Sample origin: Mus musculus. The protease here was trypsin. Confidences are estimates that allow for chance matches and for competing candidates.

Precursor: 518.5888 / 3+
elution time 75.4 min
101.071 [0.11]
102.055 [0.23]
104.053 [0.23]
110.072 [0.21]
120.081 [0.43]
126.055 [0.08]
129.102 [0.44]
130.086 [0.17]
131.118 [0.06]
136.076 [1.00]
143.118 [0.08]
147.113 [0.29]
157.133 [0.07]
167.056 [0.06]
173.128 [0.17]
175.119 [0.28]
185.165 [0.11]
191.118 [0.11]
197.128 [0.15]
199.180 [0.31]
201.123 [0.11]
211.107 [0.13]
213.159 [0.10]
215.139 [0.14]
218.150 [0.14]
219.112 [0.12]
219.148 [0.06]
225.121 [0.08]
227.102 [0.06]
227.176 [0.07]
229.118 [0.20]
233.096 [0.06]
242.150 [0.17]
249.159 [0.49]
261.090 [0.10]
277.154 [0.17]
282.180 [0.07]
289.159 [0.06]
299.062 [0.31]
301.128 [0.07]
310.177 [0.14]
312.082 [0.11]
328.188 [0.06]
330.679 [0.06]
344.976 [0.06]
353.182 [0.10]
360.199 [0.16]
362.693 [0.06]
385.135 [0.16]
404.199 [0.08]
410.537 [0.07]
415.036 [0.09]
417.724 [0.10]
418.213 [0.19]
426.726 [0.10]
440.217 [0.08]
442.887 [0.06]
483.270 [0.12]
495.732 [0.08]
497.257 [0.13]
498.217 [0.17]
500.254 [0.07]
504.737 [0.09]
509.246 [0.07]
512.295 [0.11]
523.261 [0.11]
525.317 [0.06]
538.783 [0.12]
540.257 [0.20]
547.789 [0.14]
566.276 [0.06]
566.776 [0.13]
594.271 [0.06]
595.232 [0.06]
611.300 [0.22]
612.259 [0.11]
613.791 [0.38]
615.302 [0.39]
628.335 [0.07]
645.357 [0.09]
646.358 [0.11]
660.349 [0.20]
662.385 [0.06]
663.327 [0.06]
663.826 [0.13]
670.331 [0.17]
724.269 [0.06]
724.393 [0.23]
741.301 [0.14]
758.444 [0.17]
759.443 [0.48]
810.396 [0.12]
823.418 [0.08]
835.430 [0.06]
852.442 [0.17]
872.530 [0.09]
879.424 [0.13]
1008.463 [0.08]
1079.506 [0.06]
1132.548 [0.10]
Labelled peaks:
  147.113 y1 +K
  218.150 y2 +A
  525.317 y5 +GHL
  879.424 y8 +GC[Carbamidomethyl]H
  440.217 y8^2+
  1008.463 y9 +E
  504.737 y9^2+
  1079.506 y10 +A
  540.257 y10^2+
  613.791 y11^2+ +F
  663.327 y12^2+ +V
  229.118 b2 +[Formyl]-VT
  328.188 b3 +V
  612.259 b11^2+
  129.102 y1-H2O
  130.086 y1-NH3
  645.357 y6-NH3
  495.732 y9-H2O^2+
  211.107 b2-H2O
  310.177 b3-H2O
  201.123 a2
  102.055 immonium E
  110.072 immonium H
  120.081 immonium F
Matches:
* [Formyl]-VTVFAEGC[Carbamidomethyl]HGHLAK (fair)
* VT[Formyl]VFAEGC[Carbamidomethyl]HGHLAK (speculative)
These differ only in where the modification sits.
Protein match: Electron transfer flavoprotein-ubiquinone oxidoreductase, mitochondrial (Etfdh, Q921G7)
Protein positions: 240-253
Precursor neutral mass: 1552.745 Da